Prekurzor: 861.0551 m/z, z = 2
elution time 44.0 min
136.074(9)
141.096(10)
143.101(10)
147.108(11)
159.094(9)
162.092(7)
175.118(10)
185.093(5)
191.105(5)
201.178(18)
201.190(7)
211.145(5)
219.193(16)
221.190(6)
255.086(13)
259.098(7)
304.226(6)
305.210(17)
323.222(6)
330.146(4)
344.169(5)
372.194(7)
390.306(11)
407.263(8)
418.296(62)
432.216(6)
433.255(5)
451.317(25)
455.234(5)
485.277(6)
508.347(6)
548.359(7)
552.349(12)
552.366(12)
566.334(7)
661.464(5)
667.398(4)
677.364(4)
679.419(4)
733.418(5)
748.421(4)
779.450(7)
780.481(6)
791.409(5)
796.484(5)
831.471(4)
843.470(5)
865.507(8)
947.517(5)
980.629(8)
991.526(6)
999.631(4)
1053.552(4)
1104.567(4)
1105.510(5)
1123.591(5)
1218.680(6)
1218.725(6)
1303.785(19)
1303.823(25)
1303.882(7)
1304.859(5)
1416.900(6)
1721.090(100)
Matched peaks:
451.32 y1 +K(+304.21)
552.37 y2 +T
667.40 y3 +D
780.48 y4 +L
1303.82 y9
418.30 b1 +(+304.21)-L
390.31 a1
Top hit: (+304.21)-LPLITVLDTK(+304.21) [0.99]
Molecular formula: C66[13C]14H141N17[15N]2O21 | Monoisotopic mass: 1720.0960 Da | Precursor mass error: -0.2 ppm | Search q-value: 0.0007

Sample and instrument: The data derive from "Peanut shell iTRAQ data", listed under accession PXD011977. The origin of the sample is Arachis hypogaea. The sample: run type: fraction series; material: shell; extract: high-pH reversed-phase peptide fraction; itraq channels: mixed treatment conditions. Proteolysis was carried out with trypsin. Instrument | TripleTOF 5600.